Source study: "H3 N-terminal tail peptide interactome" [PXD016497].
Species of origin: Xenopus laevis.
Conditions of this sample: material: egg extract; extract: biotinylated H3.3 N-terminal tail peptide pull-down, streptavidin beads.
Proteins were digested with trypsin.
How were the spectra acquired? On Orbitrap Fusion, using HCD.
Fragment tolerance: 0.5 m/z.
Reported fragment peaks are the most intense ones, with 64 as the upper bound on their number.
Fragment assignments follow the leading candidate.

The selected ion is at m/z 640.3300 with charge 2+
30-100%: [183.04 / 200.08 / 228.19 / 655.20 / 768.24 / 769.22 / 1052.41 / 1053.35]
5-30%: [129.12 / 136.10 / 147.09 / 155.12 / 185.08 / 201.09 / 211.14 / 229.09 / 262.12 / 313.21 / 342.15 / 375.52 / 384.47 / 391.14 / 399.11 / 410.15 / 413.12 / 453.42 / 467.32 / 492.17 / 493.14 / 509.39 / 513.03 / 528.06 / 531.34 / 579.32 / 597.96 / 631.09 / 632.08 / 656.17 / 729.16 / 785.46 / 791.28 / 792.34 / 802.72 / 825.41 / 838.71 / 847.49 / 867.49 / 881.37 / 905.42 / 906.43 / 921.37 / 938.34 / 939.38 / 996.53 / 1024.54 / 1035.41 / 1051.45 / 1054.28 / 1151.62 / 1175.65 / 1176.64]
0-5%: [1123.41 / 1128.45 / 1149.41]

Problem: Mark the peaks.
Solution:
147.09	y1
262.12	y2
391.14	y3
492.17	y4
655.20	y5
768.24	y6
881.37	y7
938.34	y8
1052.41	y9
228.19	b2
342.15	b3
399.11	b4
921.37	y8-NH3
1035.41	y9-NH3
211.14	b2-NH3
200.08	a2
631.09	precursor-H2O 2+
136.10	Imm-Y
493.14	y4 M+1
656.17	y5 M+1
769.22	y6 M+1
1053.35	y9 M+1

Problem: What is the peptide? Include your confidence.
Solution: NLNGILYTEDK
Reliability: confident, 99%

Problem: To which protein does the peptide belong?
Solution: Nuclear pore complex protein Nup153 (ranbp2.L, A0A8J1MB46), residues 2572 to 2582.